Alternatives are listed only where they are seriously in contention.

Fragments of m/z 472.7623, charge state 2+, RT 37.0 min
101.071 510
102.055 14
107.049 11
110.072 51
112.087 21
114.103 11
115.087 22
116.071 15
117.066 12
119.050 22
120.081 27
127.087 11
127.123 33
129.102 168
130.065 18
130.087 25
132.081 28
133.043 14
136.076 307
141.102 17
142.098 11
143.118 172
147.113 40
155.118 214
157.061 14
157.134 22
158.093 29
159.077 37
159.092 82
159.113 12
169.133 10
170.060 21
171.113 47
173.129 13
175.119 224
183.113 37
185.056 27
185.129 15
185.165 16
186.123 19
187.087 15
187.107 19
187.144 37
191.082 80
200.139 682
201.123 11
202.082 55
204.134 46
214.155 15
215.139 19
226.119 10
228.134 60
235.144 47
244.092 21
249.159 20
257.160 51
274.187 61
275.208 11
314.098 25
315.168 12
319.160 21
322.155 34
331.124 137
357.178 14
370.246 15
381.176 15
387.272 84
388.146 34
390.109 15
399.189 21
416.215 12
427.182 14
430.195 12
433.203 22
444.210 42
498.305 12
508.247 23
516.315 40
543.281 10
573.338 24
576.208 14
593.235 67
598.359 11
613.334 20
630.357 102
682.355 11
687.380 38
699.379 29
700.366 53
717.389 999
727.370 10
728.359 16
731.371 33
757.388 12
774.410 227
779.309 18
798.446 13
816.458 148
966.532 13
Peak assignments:
101.07,a1
102.06,immonium E
112.09,immonium R-NH3
158.09,y1-NH3
159.11,internal VS-CO
175.12,y1
187.11,internal VS
200.14,a2
202.08,internal SN
228.13,b2
244.09,internal NE
257.16,y2-NH3
274.19,y2
315.17,b3
331.12,internal SNE
357.18,internal NEI
370.25,y3-NH3
387.27,y3
430.20,internal VSNE
444.21,internal SNEI
498.31,y4-H2O
516.32,y4
613.33,y5-NH3
630.36,y5
699.38,y6-H2O
700.37,y6-NH3
717.39,y6
798.45,y7-H2O
816.46,y7
Potential peptides: {"(+57.02)-AVSNEIVR": "85%", "anything else": "15%"}
Mods: carbamidomethylation on the N-terminus
Molecular formula: C39H69N13O14
Theoretical neutral mass: 943.5087 Da
Precursor mass error: +1.4 ppm
Protein: Myeloperoxidase (MPO, P05164)
Location: 229-236
Stretches of unproven order: none

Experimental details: The study covers Mycobacterium tuberculosis and Homo sapiens. Recorded for this sample: extract: FASP tryptic digest. The digest was prepared with trypsin. Instrument: Q Exactive; fragmentation: HCD.